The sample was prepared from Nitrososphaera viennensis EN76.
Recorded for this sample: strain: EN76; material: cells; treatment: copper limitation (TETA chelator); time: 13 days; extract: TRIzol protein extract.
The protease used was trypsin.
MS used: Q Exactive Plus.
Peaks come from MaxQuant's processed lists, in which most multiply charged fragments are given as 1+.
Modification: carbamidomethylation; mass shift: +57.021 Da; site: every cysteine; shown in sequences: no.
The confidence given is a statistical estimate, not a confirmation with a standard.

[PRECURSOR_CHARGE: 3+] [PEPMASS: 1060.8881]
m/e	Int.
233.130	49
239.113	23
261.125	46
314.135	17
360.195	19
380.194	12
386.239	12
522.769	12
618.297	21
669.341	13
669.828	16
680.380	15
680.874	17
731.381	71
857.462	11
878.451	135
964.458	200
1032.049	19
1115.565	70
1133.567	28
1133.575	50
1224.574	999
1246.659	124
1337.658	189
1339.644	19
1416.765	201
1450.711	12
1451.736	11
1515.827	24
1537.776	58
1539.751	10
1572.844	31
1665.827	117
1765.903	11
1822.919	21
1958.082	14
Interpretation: HTHLEIFPSAILGVGASIIPYPEHNQSPR [0.99]
Modified residues: none; Molecular formula: C145H222N40O41; Error: -2.9 ppm; Share of listed intensity explained: 91%; Backbone bonds with an ion: 14 of 28; Source protein: DNA-directed RNA polymerase subunit beta (rpoB, A0A060HG39); Residues: 600-628; Residues whose order the peaks leave open: H1-T2, H3-E5, P8-A10, S17-I18, P20-Y21, P22-R29
Peaks accounted for:
| m/z | ion |
|---|---|
| 233.130 | internal PY-CO |
| 239.113 | b2 |
| 261.125 | internal PY |
| 380.194 | internal HLE |
| 522.769 | b9-H2O²⁺ |
| 618.297 | b5 |
| 669.341 | y11²⁺ |
| 680.380 | b12²⁺ |
| 731.381 | b6 |
| 878.451 | b7 |
| 964.458 | y8 |
| 1115.565 | b10-H2O |
| 1133.575 | b10 |
| 1224.574 | y10 |
| 1246.659 | b11 |
| 1337.658 | y11 |
| 1416.765 | b13 |
| 1515.827 | b14 |
| 1537.776 | y13 |
| 1572.844 | b15 |
| 1665.827 | y15 |